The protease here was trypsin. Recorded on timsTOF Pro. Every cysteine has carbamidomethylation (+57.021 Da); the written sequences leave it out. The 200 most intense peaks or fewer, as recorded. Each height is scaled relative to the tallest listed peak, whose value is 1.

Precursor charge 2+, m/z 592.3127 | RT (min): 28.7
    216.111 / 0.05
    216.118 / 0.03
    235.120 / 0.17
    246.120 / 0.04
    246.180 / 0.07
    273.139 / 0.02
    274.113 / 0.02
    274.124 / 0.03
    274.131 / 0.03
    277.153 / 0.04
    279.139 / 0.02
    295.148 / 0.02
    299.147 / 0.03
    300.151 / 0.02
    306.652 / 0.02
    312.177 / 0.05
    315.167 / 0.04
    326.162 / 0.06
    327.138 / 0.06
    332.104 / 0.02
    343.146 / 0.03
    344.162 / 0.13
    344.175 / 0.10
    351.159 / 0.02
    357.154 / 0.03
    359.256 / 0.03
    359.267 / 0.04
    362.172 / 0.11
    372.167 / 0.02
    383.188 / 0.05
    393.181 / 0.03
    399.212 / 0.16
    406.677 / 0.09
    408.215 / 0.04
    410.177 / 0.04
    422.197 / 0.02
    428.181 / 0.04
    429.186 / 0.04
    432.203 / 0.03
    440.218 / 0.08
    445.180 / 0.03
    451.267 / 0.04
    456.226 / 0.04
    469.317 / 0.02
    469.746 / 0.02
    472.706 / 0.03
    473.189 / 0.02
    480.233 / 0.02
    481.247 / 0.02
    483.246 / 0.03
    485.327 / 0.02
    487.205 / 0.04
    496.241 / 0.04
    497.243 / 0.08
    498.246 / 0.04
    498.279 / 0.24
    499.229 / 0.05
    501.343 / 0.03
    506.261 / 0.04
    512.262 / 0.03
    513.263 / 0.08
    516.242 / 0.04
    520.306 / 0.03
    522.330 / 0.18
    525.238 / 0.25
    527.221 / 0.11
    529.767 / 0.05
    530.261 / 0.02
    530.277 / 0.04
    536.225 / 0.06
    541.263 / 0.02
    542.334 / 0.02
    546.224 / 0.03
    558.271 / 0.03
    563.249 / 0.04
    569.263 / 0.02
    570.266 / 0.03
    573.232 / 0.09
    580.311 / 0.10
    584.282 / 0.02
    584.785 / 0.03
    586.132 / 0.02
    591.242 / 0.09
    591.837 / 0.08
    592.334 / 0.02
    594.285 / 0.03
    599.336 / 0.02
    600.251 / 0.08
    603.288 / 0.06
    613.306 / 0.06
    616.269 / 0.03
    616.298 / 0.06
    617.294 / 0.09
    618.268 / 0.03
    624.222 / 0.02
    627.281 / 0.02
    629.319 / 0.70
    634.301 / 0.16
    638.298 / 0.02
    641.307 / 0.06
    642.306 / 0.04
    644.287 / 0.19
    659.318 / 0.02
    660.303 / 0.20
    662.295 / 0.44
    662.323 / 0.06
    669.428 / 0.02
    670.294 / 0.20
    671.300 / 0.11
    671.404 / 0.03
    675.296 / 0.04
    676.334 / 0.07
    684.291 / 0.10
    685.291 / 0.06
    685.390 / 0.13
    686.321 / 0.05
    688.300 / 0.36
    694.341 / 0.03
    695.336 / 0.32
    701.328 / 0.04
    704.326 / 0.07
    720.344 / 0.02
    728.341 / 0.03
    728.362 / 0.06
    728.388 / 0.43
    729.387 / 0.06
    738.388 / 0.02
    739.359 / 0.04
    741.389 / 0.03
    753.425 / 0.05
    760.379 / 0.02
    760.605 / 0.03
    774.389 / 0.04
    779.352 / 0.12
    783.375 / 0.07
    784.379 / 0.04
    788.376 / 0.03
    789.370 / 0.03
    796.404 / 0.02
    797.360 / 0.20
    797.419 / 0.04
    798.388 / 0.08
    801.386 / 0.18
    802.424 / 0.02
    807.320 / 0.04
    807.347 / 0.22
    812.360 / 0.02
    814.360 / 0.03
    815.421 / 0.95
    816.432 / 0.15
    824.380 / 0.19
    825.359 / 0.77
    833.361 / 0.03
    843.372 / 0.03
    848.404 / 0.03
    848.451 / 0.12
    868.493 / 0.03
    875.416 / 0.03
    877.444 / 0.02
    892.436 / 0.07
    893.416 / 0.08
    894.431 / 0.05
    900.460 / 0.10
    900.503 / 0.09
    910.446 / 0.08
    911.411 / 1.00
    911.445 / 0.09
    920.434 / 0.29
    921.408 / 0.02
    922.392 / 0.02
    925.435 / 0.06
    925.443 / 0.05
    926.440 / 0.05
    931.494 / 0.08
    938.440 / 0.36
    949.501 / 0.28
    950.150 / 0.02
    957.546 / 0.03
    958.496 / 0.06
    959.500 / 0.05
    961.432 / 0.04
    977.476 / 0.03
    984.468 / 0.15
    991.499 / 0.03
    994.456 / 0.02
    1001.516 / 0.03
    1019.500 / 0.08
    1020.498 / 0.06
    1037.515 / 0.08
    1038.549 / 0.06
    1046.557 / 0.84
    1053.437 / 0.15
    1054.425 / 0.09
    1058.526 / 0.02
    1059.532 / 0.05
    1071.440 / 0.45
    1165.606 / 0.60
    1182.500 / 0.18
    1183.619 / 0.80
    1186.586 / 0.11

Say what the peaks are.
246.180: y2 +VK | 359.267: y3 +I | 522.330: y4 +Y | 685.390: y5 +Y | 848.451: y6 +Y | 949.501: y7 +T | 1046.557: y8 +P | 235.120: b2 +HP | 499.229: b4 +TY | 662.295: b5 +Y | 825.359: b6 +Y | 938.440: b7 +I | 1037.515: b8 +V | 931.494: y7-H2O | 644.287: b5-H2O | 807.347: b6-H2O | 920.434: b7-H2O | 1019.500: b8-H2O | 634.301: a5 | 797.360: a6 | 910.446: a7 | 1183.619: precursor | 344.162: PTY-H2O internal | 362.172: PTY internal | 428.181: TYY internal | 440.218: YYI internal | 525.238: PTYY internal | 591.242: TYYY internal | 688.300: PTYYY internal | 801.386: PTYYYI internal | 911.445: a7 iso1 | 1020.498: b8-H2O iso1

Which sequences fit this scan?
HPTYYYIVK (prob. 99%)

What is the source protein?
Uncharacterized protein (XAT740_LOCUS7425, A0A813YUU4, Adineta ricciae), residues 989 to 997; the same sequence is also encoded elsewhere (other genes: 2).

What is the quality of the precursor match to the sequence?
We calculate m/z 592.3109, so the error is +3.0 ppm.

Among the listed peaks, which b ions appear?
b2, b4, b5, b6, b7 and b8.